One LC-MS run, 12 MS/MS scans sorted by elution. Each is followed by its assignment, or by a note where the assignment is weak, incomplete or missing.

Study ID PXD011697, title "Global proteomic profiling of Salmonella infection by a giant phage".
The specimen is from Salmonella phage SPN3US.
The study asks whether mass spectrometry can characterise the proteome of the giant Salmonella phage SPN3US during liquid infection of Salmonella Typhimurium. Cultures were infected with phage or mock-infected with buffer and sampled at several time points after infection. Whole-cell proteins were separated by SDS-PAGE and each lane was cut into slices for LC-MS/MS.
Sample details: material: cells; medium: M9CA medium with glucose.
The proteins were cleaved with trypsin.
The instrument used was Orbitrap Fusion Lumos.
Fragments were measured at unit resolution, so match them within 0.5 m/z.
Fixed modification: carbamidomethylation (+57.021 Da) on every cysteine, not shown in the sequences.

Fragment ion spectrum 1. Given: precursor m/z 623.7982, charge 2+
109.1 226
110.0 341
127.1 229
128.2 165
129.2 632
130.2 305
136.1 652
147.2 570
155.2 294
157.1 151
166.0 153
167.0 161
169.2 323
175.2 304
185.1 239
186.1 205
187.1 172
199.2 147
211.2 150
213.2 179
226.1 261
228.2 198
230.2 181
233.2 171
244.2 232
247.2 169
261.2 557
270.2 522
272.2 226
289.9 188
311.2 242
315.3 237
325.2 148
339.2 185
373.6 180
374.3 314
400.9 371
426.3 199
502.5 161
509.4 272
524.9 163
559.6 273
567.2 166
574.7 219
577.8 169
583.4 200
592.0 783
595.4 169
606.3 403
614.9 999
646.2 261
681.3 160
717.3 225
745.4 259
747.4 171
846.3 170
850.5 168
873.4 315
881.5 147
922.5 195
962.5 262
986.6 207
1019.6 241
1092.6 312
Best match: [Delta:H(2)C(2)]-HM[Oxidation]DYGVQINK (0.65)
Neutral mass: 1245.582 Da
Interpreted peaks:
147.2  y1
261.2  y2
374.3  y3
311.2  b2
426.3  b3
646.2  b5
745.4  b6
873.4  b7
986.6  b8
129.2  y1-18
244.2  y2-17
614.9  parent-18^2
110.0  imm H

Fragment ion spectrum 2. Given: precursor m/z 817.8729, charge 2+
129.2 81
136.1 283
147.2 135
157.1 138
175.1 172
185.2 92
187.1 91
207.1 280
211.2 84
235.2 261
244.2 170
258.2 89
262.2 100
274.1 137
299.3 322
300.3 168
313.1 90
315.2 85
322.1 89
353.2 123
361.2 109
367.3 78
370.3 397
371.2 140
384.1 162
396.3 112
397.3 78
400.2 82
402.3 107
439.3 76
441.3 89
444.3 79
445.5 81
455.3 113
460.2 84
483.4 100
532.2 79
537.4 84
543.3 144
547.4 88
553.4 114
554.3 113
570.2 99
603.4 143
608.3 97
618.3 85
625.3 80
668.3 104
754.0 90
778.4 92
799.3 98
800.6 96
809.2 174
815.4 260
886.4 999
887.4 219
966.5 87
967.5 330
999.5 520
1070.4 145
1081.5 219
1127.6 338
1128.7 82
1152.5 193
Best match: AYSGEGAIAD[Dehydrated]DAGNVSR (0.45) / AYSGEGAIADD[Dehydrated]AGNVSR (0.45)
Too few site-determining ions to place the modification firmly.
Neutral mass: 1633.731 Da
Interpreted peaks for the leading candidate:
175.1  y1
262.2  y2
532.2  y5
603.4  y6
815.4  y8
886.4  y9
999.5  y10
1070.4  y11
1127.6  y12
235.2  b2
322.1  b3
157.1  y1-18
618.3  b7-18
207.1  a2
608.3  a7
361.2  b4-18 or y3
136.1  imm Y
887.4  y9 13C
1128.7  y12 13C

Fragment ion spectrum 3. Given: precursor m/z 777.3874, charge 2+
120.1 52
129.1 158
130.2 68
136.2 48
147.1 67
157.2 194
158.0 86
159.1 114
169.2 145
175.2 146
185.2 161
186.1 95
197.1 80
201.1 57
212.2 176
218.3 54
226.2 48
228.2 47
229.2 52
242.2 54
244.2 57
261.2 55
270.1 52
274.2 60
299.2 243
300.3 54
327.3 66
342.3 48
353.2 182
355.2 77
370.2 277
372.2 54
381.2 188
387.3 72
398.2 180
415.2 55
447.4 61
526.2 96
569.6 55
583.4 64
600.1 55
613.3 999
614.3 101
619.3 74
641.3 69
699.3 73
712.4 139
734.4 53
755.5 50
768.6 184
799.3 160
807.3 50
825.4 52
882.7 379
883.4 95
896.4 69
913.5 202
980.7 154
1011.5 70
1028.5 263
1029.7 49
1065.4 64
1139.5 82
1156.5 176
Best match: [Delta:H(2)C(2)]-QGWQDNSVPELVR (0.75)
Neutral mass: 1552.760 Da
Interpreted peaks:
175.2  y1
274.2  y2
387.3  y3
613.3  y5
712.4  y6
799.3  y7
913.5  y8
1028.5  y9
1156.5  y10
212.2  b2
398.2  b3
526.2  b4
641.3  b5
755.5  b6
157.2  y1-18
896.4  y8-17
1011.5  y9-17
381.2  b3-17
825.4  b7-17
370.2  a3 or y3-17
1139.5  y10-17 or a10
768.6  parent-18^2
159.1  imm W
614.3  y5 13C
1029.7  y9 13C

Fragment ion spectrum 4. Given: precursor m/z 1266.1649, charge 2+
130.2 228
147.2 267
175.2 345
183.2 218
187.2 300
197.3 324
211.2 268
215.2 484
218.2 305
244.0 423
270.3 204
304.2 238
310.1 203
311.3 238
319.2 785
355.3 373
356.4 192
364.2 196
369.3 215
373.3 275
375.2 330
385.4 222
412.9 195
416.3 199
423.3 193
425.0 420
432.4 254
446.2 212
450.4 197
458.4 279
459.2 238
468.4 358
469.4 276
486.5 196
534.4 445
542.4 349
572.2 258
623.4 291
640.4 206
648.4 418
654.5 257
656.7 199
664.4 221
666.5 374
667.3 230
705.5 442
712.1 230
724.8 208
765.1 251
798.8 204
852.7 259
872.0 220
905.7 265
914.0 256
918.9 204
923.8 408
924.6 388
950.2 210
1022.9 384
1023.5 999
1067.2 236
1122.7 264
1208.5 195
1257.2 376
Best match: ITLGTPTPIVDGGADRNTSMTLTAK as its M+1 isotope (0.99)
Monoisotopic mass: 2529.3109 Da | Bonds covered: 11 of 24 | Neutral mass: 2530.315 Da (M+1 peak)
Interpreted peaks:
147.2  y1
218.2  y2
319.2  y3
432.4  y4
664.4  y6
1122.7  y10
712.1  y14^2
923.8  y18^2
1023.5  y20^2
215.2  b2
385.4  b4
486.5  b5
130.2  y1-17
197.3  b2-18
310.1  b3-18
468.4  b5-18
666.5  b7-18
187.2  a2
458.4  a5

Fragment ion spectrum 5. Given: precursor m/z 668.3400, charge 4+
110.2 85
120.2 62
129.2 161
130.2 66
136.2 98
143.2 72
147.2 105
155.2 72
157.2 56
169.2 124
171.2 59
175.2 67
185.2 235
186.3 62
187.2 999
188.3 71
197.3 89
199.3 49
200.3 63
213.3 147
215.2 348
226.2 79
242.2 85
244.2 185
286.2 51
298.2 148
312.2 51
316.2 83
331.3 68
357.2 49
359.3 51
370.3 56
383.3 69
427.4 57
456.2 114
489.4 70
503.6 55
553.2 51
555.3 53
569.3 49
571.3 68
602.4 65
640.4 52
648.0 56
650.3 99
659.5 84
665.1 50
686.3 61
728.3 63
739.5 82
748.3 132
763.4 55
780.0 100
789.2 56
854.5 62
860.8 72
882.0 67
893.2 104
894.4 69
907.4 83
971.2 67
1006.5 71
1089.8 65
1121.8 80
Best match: TLTIADN[Deamidated]GVGM[Oxidation]NRDEVIDHLGTIAK (0.75) / TLTIADNGVGM[Oxidation]N[Deamidated]RDEVIDHLGTIAK (0.10)
Too few site-determining ions to place the modification firmly.
Neutral mass: 2669.331 Da
Interpreted peaks for the leading candidate:
147.2  y1
331.3  y3
489.4  y5
602.4  y6
739.5  y7
370.3  y7^2
854.5  y8
893.2  y16^2
971.2  y18^2
1121.8  y21^2
748.3  y21^3
215.2  b2
316.2  b3
129.2  y1-18
200.3  y2-18
197.3  b2-18
298.2  b3-18
187.2  a2
110.2  imm H

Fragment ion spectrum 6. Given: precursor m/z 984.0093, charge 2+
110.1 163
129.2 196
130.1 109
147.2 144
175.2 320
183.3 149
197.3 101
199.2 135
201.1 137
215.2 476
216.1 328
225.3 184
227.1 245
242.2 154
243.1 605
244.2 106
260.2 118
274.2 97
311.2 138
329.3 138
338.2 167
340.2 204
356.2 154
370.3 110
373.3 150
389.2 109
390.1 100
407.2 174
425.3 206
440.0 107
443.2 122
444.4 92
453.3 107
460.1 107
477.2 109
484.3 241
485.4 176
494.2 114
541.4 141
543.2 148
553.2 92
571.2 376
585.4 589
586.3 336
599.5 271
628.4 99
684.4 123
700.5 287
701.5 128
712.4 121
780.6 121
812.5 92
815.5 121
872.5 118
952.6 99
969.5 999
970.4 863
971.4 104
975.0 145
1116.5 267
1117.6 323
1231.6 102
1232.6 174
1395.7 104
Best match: [Delta:H(2)C(2)]-EYDHIKDVNDLPELLK (0.70)
Neutral mass: 1966.004 Da
Interpreted peaks:
147.2  y1
260.2  y2
373.3  y3
599.5  y5
712.4  y6
571.2  b4
684.4  b5
812.5  b6
628.4  b10^2
129.2  y1-18
242.2  y2-18
243.1  y2-17
356.2  y3-17
484.3  y4-18
553.2  b4-18
543.2  a4
975.0  parent-18^2
110.1  imm H

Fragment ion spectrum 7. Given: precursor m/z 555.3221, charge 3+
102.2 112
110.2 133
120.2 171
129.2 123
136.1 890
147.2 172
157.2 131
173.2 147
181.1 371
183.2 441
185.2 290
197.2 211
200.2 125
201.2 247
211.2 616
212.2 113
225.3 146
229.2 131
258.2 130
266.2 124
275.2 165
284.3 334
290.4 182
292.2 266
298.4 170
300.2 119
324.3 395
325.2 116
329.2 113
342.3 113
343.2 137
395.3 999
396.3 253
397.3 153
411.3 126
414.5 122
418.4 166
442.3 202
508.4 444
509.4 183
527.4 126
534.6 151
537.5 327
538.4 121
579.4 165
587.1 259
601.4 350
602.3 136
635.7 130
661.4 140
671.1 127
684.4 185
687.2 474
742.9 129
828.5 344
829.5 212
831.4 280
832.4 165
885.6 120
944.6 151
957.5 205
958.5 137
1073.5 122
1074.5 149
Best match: [Delta:H(2)C(2)]-LAIALAQEGGIGFIHK (0.90)
Monoisotopic mass: 1662.9457 Da | Bonds covered: 11 of 15 | Neutral mass: 1662.944 Da
Interpreted peaks:
147.2  y1
284.3  y2
397.3  y3
601.4  y5
828.5  y8
957.5  y9
635.7  y12^2
671.1  y13^2
211.2  b2
324.3  b3
395.3  b4
508.4  b5
579.4  b6
129.2  y1-18
266.2  y2-18
183.2  a2
110.2  imm H
120.2  imm F
396.3  b4 13C
509.4  b5 13C
602.3  y5 13C
829.5  y8 13C
958.5  y9 13C

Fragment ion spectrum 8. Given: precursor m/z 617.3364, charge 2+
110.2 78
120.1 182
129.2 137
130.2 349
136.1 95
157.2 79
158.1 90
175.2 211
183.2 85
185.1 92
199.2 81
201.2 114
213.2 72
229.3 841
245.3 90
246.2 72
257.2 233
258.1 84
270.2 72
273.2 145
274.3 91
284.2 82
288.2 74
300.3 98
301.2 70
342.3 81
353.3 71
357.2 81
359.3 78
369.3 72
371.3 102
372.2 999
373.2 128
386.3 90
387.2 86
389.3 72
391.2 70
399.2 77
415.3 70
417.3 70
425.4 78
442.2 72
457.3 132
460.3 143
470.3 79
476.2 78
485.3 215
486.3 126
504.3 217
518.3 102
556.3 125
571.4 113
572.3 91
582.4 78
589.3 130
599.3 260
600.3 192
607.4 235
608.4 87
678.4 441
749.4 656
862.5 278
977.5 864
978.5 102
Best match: [Delta:H(2)C(2)]-VMDLAAFTLAR (0.90)
Monoisotopic mass: 1232.6587 Da | Bonds covered: 9 of 10 | Neutral mass: 1232.658 Da
Interpreted peaks:
175.2  y1
246.2  y2
359.3  y3
460.3  y4
607.4  y5
678.4  y6
749.4  y7
862.5  y8
977.5  y9
257.2  b2
372.2  b3
485.3  b4
556.3  b5
157.2  y1-18
158.1  y1-17
342.3  y3-17
442.2  y4-18
589.3  y5-18
229.3  a2
457.3  a4
599.3  a6
120.1  imm F
373.2  b3 13C
978.5  y9 13C

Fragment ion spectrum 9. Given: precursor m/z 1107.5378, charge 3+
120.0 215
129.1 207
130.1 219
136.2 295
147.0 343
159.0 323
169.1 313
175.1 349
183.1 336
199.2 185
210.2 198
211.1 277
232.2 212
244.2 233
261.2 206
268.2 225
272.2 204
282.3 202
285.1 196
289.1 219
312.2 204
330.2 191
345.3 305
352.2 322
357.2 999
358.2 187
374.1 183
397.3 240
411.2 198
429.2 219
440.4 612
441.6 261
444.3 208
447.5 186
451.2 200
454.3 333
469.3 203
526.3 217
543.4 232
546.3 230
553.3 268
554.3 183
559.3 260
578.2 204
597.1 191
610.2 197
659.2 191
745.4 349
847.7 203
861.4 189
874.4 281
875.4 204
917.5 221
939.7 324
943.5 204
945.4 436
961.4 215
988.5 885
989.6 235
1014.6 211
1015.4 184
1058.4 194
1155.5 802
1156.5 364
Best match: [Delta:H(2)C(2)]-AAVEGVVAHGAPYSWENLCQPLAEADDVLGR (0.85)
Monoisotopic mass: 3319.5932 Da | Bonds covered: 19 of 30 | Neutral mass: 3319.592 Da
Interpreted peaks:
175.1  y1
232.2  y2
345.3  y3
444.3  y4
559.3  y5
745.4  y7
874.4  y8
945.4  y9
1058.4  y10
1155.5  y11
169.1  b2
268.2  b3
397.3  b4
454.3  b5
553.3  b6
917.5  b10
988.5  b11
543.4  b12^2
939.7  b18^2
136.2  imm Y
159.0  imm W
989.6  b11 13C
1156.5  y11 13C

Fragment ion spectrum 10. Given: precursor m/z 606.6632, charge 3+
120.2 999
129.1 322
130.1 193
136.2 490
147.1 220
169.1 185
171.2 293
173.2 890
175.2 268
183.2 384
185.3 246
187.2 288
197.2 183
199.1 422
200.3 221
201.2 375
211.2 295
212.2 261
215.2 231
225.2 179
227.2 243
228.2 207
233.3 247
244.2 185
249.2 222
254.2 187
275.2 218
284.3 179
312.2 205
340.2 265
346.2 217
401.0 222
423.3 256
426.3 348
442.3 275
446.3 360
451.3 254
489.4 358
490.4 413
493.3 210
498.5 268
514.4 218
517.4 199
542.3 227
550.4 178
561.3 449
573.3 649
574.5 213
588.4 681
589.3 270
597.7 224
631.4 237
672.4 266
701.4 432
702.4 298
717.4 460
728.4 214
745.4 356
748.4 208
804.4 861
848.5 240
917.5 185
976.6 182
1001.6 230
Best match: [Delta:H(2)C(2)]-TALNFVQTLSGVASEVR (0.85)
Monoisotopic mass: 1816.9683 Da | Bonds covered: 11 of 16 | Neutral mass: 1816.968 Da
Interpreted peaks:
175.2  y1
490.4  y4
561.3  y5
717.4  y7
804.4  y8
917.5  y9
199.1  b2
312.2  b3
426.3  b4
573.3  b5
672.4  b6
451.3  b8^2
1001.6  y10-17
442.3  b8-18^2
542.3  b10-18^2
171.2  a2
284.3  a3
120.2  imm F
574.5  b5 13C

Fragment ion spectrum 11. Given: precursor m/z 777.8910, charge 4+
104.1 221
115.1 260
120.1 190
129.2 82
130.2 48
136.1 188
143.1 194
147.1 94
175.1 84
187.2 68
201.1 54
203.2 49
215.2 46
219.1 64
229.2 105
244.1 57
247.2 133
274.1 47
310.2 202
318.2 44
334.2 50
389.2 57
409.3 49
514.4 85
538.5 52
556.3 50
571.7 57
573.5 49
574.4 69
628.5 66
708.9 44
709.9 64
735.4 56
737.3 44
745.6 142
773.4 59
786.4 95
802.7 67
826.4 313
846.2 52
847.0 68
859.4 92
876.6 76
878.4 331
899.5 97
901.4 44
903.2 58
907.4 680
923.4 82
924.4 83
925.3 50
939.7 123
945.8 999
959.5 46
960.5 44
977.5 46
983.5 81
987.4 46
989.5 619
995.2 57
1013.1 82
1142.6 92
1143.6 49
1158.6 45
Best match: AAMDSGVATRPIADFDAYIDKLTEFVYK as its M+1 isotope (0.99)
Monoisotopic mass: 3106.5321 Da | Bonds covered: 19 of 27 | Neutral mass: 3107.535 Da (M+1 peak)
Interpreted peaks:
147.1  y1
310.2  y2
409.3  y3
556.3  y4
786.4  y6
899.5  y7
514.4  y8^2
628.5  y10^2
709.9  y11^2
745.6  y12^2
876.6  y14^2
826.4  y21^3
859.4  y22^3
878.4  y23^3
907.4  y24^3
945.8  y25^3
989.5  y26^3
1013.1  y27^3
143.1  b2
274.1  b3
389.2  b4
983.5  b19^2
115.1  a2
1142.6  y9 or a12
104.1  imm M
120.1  imm F
136.1  imm Y

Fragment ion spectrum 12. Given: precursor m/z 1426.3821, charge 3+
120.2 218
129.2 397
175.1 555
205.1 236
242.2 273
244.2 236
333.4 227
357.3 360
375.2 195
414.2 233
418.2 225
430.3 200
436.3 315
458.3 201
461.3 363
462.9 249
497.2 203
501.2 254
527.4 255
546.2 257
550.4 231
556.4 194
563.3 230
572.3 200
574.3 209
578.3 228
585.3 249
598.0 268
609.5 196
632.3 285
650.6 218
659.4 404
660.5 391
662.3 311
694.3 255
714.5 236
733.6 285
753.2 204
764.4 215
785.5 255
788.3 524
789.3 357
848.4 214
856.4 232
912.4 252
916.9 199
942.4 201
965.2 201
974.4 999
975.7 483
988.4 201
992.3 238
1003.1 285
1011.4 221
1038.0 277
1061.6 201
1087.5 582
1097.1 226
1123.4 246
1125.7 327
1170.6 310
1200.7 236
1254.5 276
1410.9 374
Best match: FGVNQDADYLAM[Oxidation]NPNGLVPLLKDDETDLLLWESNAIVR as its M+2 isotope (0.75) / FGVNQ[Deamidated]DADYLAM[Oxidation]NPNGLVPLLKDDETDLLLWESNAIVR as its M+1 isotope (0.05) / FGVN[Deamidated]QDADYLAM[Oxidation]NPNGLVPLLKDDETDLLLWESNAIVR as its M+1 isotope (0.05)
Deamidation and a 13C precursor both add about 1 Da.
Neutral mass: 4276.124 Da (M+2 peak)
Interpreted peaks for the leading candidate:
175.1  y1
458.3  y4
572.3  y5
659.4  y6
788.3  y7
974.4  y8
1087.5  y9
1200.7  y10
1170.6  y20^2
1410.9  y25^2
205.1  b2
418.2  b4
546.2  b5
1123.4  b10
992.3  b9-18